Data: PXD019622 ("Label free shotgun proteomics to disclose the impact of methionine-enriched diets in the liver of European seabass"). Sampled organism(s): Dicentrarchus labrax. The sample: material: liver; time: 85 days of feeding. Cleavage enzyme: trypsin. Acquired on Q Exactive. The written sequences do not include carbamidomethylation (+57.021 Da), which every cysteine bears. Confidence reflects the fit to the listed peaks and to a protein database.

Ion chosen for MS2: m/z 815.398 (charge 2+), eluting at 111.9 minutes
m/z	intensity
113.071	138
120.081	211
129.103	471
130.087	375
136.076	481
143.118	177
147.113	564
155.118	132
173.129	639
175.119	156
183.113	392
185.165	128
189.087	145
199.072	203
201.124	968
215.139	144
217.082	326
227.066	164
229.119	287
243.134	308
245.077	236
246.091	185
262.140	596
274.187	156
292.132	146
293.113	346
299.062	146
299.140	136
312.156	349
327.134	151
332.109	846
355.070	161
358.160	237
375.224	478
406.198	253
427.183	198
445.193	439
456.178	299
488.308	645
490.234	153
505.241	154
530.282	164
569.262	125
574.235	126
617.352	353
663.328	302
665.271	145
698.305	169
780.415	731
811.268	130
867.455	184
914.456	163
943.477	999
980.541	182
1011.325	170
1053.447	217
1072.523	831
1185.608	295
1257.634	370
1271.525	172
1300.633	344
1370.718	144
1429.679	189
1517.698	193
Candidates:
#1 LSEDLEYYELLDK - very high
PTMs: none; Formula: C74H112N14O27; Monoisotopic mass: 1628.7821 Da; Intensity explained: 75%; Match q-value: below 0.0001; Stretches of unproven order: L1-S2
Ion assignments: {"129.10": "y1-H2O", "130.09": "y1-NH3", "136.08": "imm. Y", "147.11": "y1", "173.13": "a2", "183.11": "b2-H2O", "189.09": "int. SE-CO", "199.07": "int. SE-H2O", "201.12": "b2", "215.14": "int. LE-CO", "217.08": "int. SE", "227.07": "int. ED-H2O", "229.12": "int. DL", "243.13": "int. LE", "245.08": "int. ED", "262.14": "y2", "293.11": "int. EY", "299.14": "int. YY-CO", "312.16": "b3-H2O", "327.13": "int. YY", "332.11": "int. SED", "358.16": "int. EDL", "375.22": "y3", "406.20": "int. LEY", "427.18": "b4-H2O", "445.19": "b4", "456.18": "int. EYY", "488.31": "y4", "569.26": "int. LEYY", "617.35": "y5", "780.42": "y6", "943.48": "y7", "1072.52": "y8", "1185.61": "y9", "1300.63": "y10", "1429.68": "y11"}
Apparently also in the isolation window: GMGLSMGTMVCGWDK (2+), giving b3 246.09, y4 505.24, y5 665.27, y9 1053.45, y11 1271.53